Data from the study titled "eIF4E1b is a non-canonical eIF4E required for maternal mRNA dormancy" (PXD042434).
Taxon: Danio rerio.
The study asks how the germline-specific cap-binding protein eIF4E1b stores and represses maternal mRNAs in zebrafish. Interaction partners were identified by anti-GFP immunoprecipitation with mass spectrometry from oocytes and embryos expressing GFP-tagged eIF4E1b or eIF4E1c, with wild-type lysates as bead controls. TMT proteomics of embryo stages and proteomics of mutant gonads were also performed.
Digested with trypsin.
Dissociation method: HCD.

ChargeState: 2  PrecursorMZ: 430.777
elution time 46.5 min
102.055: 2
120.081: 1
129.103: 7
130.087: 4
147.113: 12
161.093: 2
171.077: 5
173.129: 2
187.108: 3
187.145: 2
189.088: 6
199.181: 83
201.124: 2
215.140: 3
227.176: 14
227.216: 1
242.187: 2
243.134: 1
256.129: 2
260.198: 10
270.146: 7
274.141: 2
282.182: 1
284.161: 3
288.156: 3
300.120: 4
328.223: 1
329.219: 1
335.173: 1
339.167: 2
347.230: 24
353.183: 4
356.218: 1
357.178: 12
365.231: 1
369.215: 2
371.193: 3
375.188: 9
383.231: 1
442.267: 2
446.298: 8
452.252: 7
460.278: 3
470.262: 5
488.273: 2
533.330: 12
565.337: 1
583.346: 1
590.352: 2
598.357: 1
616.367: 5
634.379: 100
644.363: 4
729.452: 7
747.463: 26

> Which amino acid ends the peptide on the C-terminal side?
K, that is, lysine.

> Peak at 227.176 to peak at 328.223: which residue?
The gap equals 101.047 and corresponds to threonine (T), which has a residue mass of 101.048.

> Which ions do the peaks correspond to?
y1 +K	147.113
y2 +L	260.198
y3 +S	347.230
y4 +V	446.298
y5 +S	533.330
y6 +T	634.379
y7 +I	747.463
b2 +II	227.176
b3 +T	328.223
y1-H2O	129.103
y1-NH3	130.087
y2-H2O	242.187
y3-H2O	329.219
y4-NH3^2	215.140
y6-H2O	616.367
y7-H2O	729.452
y7-H2O^2	365.231
b6-H2O	583.346
a2	199.181
internal TS-CO	161.093
internal TS-H2O	171.077
internal SL-CO	173.129
internal SV	187.108
internal TS	189.088
internal SL	201.124
internal SVS-H2O	256.129
internal TSV-H2O	270.146
internal SVS	274.141
internal TSV	288.156
internal TSVS	375.188

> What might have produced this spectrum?
- IITSVSLK	very high, 99%

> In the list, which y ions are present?
y1, y2, y3, y4, y5, y6 and y7.

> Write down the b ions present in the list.
b2 and b3.

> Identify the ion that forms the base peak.
The signal at m/z 634.379 corresponds to y6, namely the last 6 residues (TSVSLK), charge 1+.